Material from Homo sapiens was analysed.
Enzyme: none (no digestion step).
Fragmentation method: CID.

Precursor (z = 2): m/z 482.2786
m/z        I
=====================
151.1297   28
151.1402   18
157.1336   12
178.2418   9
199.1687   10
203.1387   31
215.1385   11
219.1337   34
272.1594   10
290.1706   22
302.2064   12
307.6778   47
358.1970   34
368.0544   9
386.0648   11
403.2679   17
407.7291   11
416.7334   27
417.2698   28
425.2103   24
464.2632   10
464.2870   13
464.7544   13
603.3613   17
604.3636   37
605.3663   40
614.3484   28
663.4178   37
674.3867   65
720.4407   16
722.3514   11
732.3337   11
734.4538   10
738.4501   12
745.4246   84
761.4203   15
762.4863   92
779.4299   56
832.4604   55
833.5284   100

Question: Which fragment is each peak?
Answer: 219.1337 y2, 290.1706 y3, 779.4299 y7, 674.3867 b6, 745.4246 b7, 832.4604 b8, 416.7334 b8^2+, 272.1594 y3-H2O, 761.4203 y7-H2O, 407.7291 b8-H2O^2+, 157.1336 a2

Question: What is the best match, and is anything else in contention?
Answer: ALKDFVASI
Confidence: almost certain
Other possibilities: none close

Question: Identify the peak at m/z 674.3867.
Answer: m/z 674.3867 is b6: the first 6 residues (ALKDFV), charge 1+.